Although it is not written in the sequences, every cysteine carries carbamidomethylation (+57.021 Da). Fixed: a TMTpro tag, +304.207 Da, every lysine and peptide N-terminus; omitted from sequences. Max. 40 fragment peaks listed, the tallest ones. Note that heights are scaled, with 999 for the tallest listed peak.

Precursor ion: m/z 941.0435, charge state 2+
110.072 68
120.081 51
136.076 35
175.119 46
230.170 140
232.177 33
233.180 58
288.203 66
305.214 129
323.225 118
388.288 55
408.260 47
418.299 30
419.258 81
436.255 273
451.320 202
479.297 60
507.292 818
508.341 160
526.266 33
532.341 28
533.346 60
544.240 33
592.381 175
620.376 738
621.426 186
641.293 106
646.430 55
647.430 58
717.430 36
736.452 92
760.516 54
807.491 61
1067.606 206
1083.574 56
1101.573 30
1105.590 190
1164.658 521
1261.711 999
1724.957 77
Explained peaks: y1 +K = 451.320 | y2 +G = 508.341 | y3 +L = 621.426 | y4 +D = 736.452 | y5 +A = 807.491 | y7 +PY = 1067.606 | y8 +P = 1164.658 | y9 +P = 1261.711 | b1 +M = 436.255 | b2 +A = 507.292 | b3 +I = 620.376 | b4 +P = 717.430 | a1 = 408.260 | a2 = 479.297 | a3 = 592.381 | int(PPPYA) = 526.266 | int(PPYAD) = 544.240 | int(PPPYAD) = 641.293 | imm(Y) = 136.076 | whole tag = 305.214
Proposed peptide: MAIPPPYADLGK
Chance of being right: 99%
Modified residues: only the fixed ones
Elemental formula: C75[13C]14H143N15[15N]4O22S
Error: -0.1 ppm
Neutral mass: 1880.072 Da
Residues the ladder does not order: P6-Y7

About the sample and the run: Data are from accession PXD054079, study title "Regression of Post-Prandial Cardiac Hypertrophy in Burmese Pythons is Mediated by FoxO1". The biological source of the sample is Python bivittatus. The sample: material: heart ventricle tissue; mixed: pooled feeding timepoints (TMT multiplex). The peptides come from proteins digested with trypsin. Acquisition was done on Q Exactive HF-X. The software merged each recognised isotope cluster into one peak at charge 1.